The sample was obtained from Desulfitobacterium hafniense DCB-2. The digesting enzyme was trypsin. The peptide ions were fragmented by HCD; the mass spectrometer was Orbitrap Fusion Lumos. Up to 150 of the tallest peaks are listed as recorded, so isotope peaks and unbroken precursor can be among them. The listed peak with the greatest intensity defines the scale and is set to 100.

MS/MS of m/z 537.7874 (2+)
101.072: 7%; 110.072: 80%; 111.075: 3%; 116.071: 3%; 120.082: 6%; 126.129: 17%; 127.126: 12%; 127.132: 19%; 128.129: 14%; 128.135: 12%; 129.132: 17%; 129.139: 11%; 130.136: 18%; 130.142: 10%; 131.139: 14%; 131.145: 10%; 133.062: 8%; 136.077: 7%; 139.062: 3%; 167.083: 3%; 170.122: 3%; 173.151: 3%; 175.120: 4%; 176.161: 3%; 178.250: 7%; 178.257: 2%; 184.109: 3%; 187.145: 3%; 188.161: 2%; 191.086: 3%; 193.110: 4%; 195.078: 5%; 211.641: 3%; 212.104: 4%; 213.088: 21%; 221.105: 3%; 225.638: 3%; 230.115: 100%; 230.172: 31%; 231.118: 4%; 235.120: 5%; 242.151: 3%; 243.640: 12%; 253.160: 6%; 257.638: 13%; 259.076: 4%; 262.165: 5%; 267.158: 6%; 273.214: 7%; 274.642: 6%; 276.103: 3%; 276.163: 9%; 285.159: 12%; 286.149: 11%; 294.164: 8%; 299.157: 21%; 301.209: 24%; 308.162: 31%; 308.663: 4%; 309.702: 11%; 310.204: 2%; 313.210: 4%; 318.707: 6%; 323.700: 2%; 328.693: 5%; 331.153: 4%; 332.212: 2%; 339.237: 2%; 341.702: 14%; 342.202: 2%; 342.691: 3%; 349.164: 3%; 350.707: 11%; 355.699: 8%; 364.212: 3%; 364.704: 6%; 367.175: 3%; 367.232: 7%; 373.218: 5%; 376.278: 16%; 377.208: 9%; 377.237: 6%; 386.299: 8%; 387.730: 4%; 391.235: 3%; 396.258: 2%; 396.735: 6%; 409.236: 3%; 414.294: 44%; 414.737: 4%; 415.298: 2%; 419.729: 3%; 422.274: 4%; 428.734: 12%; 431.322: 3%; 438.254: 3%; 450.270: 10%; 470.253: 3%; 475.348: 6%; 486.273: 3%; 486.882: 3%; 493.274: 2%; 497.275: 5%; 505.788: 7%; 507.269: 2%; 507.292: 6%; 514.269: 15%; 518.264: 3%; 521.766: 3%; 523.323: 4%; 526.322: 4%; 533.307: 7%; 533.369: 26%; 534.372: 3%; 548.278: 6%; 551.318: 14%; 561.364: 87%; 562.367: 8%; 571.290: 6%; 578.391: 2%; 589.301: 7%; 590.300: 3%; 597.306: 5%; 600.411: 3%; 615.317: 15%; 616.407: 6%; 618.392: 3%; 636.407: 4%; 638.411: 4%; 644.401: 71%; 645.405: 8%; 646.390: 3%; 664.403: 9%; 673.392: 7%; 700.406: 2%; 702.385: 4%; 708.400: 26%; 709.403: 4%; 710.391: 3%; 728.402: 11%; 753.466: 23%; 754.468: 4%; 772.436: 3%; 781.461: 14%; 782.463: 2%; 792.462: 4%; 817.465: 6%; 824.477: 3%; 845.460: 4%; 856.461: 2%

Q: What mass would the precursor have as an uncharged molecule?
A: 1073.560 Da [(m/z − 1.00728) × 2].

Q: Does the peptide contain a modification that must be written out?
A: Yes, namely a TMT 6/10/11-plex tag on the N-terminus and oxidation on M4.

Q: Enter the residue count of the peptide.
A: Length: 7 residues.

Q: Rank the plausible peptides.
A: [TMT6plex]-ALFM[Oxidation]HPN (prob. 0.98)

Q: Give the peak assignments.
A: y1 +N = 133.062 | y2 +P = 230.115 | y3 +H = 367.175 | b1 +[TMT6plex]-A = 301.209 | b2 +L = 414.294 | b3 +F = 561.364 | b4 +M[Oxidation] = 708.400 | b5 +H = 845.460 | y2-H2O = 212.104 | y2-NH3 = 213.088 | y3-H2O = 349.164 | b4-CH4SO = 644.401 | b5-CH4SO = 781.461 | a1 = 273.214 | a2 = 386.299 | a3 = 533.369 | a5 = 817.465 | p-CH4SO²⁺ = 505.788 | imm H = 110.072 | imm F = 120.082 | intact tag = 230.172 | reporter = 126.129 | reporter = 127.126 | reporter = 127.132 | reporter = 128.129 | reporter = 128.135 | reporter = 129.132 | reporter = 129.139 | reporter = 130.136 | reporter = 130.142 | reporter = 131.139 | reporter = 131.145 | imm H isotope = 111.075 | y2 isotope = 231.118 | b2 isotope = 415.298 | a3 isotope = 534.372 | b3 isotope = 562.367 | b4-CH4SO isotope = 645.405 | b4 isotope = 709.403 | b5-CH4SO isotope = 782.463

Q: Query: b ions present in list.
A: b1, b2, b3, b4 and b5.